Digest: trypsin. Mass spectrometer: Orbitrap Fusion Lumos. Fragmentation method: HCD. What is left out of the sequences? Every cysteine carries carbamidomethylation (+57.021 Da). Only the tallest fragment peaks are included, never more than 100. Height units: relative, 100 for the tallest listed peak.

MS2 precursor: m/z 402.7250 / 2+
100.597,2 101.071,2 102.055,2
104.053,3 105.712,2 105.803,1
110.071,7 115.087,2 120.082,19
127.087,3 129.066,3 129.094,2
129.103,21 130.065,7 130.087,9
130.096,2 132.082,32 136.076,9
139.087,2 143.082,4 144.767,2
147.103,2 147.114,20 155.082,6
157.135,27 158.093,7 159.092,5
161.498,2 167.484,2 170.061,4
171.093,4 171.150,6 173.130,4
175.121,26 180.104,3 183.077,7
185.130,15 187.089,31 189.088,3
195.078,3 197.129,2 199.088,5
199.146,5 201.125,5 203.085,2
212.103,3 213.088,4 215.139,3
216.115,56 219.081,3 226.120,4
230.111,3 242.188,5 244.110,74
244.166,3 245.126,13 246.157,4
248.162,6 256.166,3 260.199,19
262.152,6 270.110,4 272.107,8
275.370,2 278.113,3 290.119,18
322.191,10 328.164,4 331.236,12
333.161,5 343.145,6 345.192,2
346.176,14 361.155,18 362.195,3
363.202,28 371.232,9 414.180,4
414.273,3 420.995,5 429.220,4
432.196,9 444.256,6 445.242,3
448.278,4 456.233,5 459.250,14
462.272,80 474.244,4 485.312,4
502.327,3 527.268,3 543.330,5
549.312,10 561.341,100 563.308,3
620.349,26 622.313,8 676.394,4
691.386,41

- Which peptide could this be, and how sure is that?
  * GWVVTSR (0.99)

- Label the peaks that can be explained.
  y(1)-NH3 = 158.093, W immonium = 159.092, int(VV-CO) = 171.150, int(VT-CO) = 173.130, y(1) = 175.121, int(TS) = 189.088, int(VV) = 199.146, int(VT) = 201.125, a(2) = 216.115, b(2) = 244.110, y(2)-NH3 = 245.126, y(2) = 262.152, y(3)-H2O = 345.192, y(3)-NH3 = 346.176, y(3) = 363.202, y(4)-H2O = 444.256, y(4)-NH3 = 445.242, y(4) = 462.272, y(5)-H2O = 543.330, y(5) = 561.341

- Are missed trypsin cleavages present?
  No missed cleavages.

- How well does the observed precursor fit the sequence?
  The theoretical m/z is 402.7218, which gives an error of +8.0 ppm.

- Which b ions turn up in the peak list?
  b2.